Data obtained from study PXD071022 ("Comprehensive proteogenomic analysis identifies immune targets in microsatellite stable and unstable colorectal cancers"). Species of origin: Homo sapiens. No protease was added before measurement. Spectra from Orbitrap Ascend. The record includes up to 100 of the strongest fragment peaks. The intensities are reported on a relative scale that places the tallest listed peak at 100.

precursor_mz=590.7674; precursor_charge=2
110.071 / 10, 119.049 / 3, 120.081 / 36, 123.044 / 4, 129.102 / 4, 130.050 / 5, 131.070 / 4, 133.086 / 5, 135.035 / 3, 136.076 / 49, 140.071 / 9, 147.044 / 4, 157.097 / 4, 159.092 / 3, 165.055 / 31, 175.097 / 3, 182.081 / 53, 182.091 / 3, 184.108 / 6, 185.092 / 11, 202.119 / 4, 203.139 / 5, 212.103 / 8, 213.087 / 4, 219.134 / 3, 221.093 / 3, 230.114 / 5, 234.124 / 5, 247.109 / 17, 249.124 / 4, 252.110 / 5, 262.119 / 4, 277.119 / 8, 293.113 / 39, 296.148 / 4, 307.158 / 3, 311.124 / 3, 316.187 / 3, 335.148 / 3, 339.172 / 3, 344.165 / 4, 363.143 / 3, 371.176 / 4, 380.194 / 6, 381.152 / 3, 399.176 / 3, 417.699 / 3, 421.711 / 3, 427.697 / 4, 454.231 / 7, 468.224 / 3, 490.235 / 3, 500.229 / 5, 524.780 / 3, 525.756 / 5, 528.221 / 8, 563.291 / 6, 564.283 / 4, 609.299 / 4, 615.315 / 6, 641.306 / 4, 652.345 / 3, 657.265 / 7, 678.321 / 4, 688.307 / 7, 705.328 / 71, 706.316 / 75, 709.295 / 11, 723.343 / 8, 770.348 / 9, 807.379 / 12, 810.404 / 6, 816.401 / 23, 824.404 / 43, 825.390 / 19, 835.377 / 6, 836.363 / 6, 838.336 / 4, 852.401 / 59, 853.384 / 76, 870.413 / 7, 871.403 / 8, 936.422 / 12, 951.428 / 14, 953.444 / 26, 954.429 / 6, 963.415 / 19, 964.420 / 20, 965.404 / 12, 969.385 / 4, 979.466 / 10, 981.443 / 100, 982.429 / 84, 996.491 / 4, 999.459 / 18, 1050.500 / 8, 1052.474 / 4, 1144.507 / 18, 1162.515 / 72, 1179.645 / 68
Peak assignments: 182.081 y1, 311.124 y2, 709.295 y5, 838.336 y6, 951.428 y7, 1052.474 y8, 230.114 b2, 609.299 b5, 723.343 b6, 870.413 b7, 999.459 b8, 500.229 b8++, 293.113 y2-H2O, 212.103 b2-H2O, 213.087 b2-NH3, 454.231 b4-H2O, 296.148 b5-H2O++, 705.328 b6-H2O, 706.316 b6-NH3, 852.401 b7-H2O, 853.384 b7-NH3, 981.443 b8-H2O, 982.429 b8-NH3, 202.119 a2, 234.124 internal NF-CO, 249.124 internal FE-CO, 252.110 internal HN, 262.119 internal NF, 277.119 internal FE, 363.143 internal EHN-H2O, 380.194 internal LEH, 381.152 internal EHN, 399.176 internal HNF, 528.221 internal EHNF, 110.071 immonium H, 120.081 immonium F, 136.076 immonium Y
Rank 1: QTLEHNFEY
How sure: near certain, 99%
Could also be: none close
PTMs: none
Theoretical neutral mass: 1179.5197 Da
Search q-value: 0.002
Protein match: Zinc finger protein 33A (ZNF33A, Q06730)